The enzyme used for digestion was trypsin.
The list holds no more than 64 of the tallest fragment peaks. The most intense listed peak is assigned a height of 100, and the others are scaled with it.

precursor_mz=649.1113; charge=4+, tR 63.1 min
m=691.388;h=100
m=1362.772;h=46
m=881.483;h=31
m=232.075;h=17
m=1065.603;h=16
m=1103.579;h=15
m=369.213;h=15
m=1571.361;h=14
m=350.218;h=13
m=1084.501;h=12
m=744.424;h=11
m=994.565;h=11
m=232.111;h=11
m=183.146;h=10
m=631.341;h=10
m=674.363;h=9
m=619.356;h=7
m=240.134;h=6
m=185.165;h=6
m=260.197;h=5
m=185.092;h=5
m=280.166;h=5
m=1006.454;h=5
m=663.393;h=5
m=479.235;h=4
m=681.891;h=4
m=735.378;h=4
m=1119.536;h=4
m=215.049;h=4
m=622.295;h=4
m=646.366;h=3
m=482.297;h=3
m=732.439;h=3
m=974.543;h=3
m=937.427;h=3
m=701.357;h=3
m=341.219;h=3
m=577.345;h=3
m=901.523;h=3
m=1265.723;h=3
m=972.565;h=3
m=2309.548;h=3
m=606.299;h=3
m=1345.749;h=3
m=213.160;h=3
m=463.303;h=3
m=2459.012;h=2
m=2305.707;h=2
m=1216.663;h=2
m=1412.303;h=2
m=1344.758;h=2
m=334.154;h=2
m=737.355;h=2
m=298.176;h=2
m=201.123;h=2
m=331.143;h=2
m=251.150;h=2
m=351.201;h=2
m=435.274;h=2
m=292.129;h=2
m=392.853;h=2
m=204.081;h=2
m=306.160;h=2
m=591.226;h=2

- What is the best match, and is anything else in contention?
  LVHINNPIAC[Carbamidomethyl]VPSLAIHLNQEIK
How sure: firm, 99%

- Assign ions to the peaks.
  b6	691.388
y12	1362.772
y7	881.483
int AC[Carbamidomethyl]	232.075
y9	1065.603
int PSLA	369.213
b3	350.218
y6	744.424
y8	994.565
y5	631.341
b6-NH3	674.363
int PSLAIH	619.356
a2	185.165
y2	260.197
int PS	185.092
int PSL-H2O	280.166
a6	663.393
int HINN	479.235
y12²⁺	681.891
int PSLAI	482.297
b5	577.345
b8	901.523
y11	1265.723
b9	972.565
y12-NH3	1345.749
b2	213.160
b4	463.303
y12-H2O	1344.758
int PSL	298.176
int SL	201.123
int AC[Carbamidomethyl]V	331.143
int HI	251.150
int LAIH	435.274
int AC[Carbamidomethyl]-CO	204.081